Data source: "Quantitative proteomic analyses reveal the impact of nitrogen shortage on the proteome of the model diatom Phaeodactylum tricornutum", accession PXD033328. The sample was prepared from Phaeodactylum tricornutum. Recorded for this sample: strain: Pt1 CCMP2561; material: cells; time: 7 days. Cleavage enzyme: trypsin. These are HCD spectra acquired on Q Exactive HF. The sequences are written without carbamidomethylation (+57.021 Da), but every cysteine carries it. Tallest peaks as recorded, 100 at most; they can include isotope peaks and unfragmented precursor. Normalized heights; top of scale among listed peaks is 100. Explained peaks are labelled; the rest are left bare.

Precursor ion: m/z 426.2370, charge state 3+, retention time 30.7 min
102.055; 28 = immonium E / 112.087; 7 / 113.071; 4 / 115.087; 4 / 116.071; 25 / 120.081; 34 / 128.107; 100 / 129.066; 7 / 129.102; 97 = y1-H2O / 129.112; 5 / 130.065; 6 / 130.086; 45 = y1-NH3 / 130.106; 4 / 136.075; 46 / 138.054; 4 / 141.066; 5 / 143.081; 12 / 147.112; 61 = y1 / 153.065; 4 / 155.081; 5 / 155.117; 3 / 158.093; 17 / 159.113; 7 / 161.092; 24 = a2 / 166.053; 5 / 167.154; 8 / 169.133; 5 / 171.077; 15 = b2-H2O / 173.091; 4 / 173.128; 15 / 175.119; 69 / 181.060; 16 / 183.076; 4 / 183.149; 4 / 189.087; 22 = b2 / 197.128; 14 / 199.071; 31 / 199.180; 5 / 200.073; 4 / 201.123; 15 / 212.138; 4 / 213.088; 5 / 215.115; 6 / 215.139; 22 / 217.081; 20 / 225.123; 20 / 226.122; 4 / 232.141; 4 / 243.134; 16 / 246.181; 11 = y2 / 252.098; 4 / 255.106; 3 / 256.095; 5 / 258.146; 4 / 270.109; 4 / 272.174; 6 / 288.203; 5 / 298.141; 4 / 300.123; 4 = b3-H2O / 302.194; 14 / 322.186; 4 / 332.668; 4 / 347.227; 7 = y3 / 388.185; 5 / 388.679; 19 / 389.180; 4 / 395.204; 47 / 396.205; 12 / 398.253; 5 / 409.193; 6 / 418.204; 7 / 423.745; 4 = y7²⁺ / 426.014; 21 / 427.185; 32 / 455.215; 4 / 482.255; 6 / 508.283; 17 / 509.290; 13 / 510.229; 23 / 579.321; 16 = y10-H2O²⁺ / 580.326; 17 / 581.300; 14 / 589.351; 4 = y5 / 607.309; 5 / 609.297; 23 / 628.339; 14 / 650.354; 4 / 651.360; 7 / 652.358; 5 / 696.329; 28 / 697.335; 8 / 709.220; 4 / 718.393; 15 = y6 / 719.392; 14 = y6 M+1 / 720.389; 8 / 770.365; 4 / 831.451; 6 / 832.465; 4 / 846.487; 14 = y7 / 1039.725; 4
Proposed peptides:
1. TSELKELETVK, 99%
Precursor mass error: -2.4 ppm; Share of listed intensity explained: 27%; Bond coverage: 7 of 10; Protein match: Uncharacterized protein (PTTT1_LOCUS33242, A0A8J9T7E9); Location: 224-234; Taxon: Phaeodactylum tricornutum; Precursor neutral mass: 1275.689 Da